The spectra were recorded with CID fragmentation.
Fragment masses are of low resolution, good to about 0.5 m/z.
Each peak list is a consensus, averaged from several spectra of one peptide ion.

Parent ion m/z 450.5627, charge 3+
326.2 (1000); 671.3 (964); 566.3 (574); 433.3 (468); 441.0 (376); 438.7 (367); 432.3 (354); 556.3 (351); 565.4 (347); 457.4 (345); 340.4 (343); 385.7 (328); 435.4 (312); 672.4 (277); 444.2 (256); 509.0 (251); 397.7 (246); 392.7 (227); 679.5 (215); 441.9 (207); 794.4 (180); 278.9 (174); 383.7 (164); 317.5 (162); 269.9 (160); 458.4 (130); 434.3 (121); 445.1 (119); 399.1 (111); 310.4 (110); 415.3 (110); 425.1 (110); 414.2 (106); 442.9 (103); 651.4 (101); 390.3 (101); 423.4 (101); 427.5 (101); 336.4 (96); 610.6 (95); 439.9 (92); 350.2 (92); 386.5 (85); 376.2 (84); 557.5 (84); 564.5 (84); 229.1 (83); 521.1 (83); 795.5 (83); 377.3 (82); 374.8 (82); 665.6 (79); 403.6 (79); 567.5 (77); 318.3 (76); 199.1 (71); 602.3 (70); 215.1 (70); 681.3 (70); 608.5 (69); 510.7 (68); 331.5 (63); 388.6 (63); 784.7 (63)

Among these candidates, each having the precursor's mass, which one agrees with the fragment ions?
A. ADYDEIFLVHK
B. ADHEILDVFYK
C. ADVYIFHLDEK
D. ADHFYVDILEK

Choice B, ADHEILDVFYK. Matches among the b and y ions: 4 for A, 16 for B, 2 for C and 4 for D.

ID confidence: firm
Marked peaks:
  310.4 y2
  457.4 y3
  556.3 y4
  278.9 y4++
  671.3 y5
  336.4 y5++
  784.7 y6
  392.7 y6++
  566.3 b5
  679.5 b6
  340.4 b6++
  794.4 b7
  397.7 b7++
  521.1 b9++
  602.3 b10++
  458.4 y3 isotope
  672.4 y5 isotope
  795.5 b7 isotope